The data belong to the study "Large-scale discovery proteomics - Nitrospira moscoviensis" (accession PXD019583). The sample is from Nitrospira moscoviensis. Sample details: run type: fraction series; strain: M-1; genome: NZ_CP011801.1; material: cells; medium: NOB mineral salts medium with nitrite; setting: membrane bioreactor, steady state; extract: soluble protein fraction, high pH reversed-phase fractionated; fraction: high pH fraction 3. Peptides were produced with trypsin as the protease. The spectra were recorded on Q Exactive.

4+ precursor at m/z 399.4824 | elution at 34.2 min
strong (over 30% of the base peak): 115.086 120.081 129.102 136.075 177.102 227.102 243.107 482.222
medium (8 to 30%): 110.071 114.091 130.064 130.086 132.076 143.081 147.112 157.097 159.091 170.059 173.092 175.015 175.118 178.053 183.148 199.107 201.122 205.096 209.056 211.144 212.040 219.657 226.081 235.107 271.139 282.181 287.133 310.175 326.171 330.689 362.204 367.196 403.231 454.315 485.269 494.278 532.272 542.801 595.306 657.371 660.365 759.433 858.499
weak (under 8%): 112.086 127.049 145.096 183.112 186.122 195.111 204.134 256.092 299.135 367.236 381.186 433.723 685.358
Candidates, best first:
#1 TKPLAPEVVKEVER, very strong
PTMs: none; Matched intensity: 16%; Bonds covered: 8 of 13; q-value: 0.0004
Peak identities: 112.086 (immonium R-17) | 175.118 (y1) | 287.133 (y2-17) | 310.175 (b3-17) | 330.689 (y5^2) | 362.204 (y9^3) | 403.231 (y3) | 485.269 (y8-18^2) | 494.278 (y8^2) | 532.272 (y4) | 542.801 (y9^2) | 660.365 (y5) | 759.433 (y6) | 858.499 (y7)